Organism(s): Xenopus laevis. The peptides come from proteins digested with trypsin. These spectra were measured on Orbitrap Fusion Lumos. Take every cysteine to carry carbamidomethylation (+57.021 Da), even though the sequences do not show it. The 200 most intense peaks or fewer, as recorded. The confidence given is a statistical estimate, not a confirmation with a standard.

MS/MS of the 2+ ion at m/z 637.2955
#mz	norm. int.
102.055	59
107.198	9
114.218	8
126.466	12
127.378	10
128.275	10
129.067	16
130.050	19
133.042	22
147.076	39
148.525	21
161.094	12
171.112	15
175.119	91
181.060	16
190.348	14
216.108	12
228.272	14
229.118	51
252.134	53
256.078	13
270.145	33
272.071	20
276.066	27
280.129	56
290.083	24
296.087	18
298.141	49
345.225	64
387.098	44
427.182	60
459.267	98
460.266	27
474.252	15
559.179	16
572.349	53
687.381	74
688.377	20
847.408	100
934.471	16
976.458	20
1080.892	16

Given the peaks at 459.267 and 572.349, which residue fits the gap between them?
Gap: 113.082 | Match: leucine or isoleucine (L/I) | Residue mass: 113.084

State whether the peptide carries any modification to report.
Affirmative: cyclisation to pyroglutamate on the N-terminus.

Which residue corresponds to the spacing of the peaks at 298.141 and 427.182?
A difference of 129.041 is observed; it matches glutamate (E), residue mass 129.043.

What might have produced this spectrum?
[-17.0265]-QSVECDINGLR
Probability: 99%

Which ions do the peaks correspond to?
102.055 immonium E, 133.042 immonium C(cam), 171.112 int GL, 175.119 y1, 181.060 b2-18, 229.118 int VE, 270.145 a3, 272.071 int EC-18, 276.066 int CD, 280.129 b3-18, 290.083 int EC, 298.141 b3, 345.225 y3, 427.182 b4, 459.267 y4, 460.266 y4 isotope, 572.349 y5, 687.381 y6, 847.408 y7, 976.458 y8

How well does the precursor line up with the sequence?
With a calculated m/z of 637.2957, the error comes to -0.3 ppm.

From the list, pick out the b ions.
b3 and b4.